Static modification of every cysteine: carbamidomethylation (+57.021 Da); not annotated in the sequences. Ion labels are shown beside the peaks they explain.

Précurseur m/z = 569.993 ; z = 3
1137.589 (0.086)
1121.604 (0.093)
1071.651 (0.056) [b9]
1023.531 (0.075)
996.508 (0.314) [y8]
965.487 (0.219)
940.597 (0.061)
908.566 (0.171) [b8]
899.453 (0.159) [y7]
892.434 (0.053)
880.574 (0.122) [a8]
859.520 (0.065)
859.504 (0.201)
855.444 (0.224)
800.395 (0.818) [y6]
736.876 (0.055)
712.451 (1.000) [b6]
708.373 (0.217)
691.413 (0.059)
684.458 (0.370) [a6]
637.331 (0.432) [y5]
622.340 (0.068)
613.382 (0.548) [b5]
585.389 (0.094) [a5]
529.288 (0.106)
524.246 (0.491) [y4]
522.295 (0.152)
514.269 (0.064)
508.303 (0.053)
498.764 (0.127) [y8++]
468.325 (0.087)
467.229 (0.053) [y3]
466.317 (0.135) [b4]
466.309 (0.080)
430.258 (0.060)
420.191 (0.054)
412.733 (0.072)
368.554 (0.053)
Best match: RPIVFVPVYIGYER
Estimated confidence: 0.99
PTMs: none
Formula: C83H126N20O19
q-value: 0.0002

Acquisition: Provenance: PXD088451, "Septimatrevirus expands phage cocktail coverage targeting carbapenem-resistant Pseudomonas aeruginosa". Protein cleavage by trypsin. Instrument for these spectra: timsTOF HT.